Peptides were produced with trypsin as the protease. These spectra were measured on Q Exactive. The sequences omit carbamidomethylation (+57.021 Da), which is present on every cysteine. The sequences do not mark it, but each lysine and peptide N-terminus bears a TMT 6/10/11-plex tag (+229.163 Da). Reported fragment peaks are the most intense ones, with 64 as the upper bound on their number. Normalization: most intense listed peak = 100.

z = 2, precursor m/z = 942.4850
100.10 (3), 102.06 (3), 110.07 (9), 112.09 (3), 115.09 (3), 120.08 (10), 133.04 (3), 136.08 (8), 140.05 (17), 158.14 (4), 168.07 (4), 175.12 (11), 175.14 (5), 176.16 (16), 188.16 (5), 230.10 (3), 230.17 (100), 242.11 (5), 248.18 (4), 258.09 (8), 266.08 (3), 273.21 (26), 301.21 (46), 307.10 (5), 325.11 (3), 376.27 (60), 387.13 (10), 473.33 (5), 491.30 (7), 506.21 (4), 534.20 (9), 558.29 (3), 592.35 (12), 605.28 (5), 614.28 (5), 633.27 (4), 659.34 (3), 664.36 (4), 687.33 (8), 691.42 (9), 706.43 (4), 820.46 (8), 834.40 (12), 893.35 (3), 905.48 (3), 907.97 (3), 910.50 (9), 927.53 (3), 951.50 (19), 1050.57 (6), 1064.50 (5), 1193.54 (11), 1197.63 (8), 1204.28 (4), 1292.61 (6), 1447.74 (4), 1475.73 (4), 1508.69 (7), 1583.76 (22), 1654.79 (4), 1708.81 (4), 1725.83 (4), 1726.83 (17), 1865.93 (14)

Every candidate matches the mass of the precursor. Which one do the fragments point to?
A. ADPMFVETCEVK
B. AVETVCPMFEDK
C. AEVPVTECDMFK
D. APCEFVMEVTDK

The answer is APCEFVMEVTDK, option D. Series b and y, matched ions: 4 for A, 5 for B, 4 for C and 17 for D.

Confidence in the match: very high
Fragment ions:
mz,ion
376.27,y1
491.30,y2
592.35,y3
691.42,y4
820.46,y5
951.50,y6
1050.57,y7
1197.63,y8
1583.76,y11
301.21,b1
558.29,b3
687.33,b4
834.40,b5
1064.50,b7
1193.54,b8
1292.61,b9
1508.69,b11
273.21,a1
659.34,a4
230.10,int. PC-CO
258.09,int. PC
387.13,int. PCE
534.20,int. PCEF
633.27,int. PCEFV
102.06,imm(E)
120.08,imm(F)
133.04,imm(C(cam))
230.17,intact tag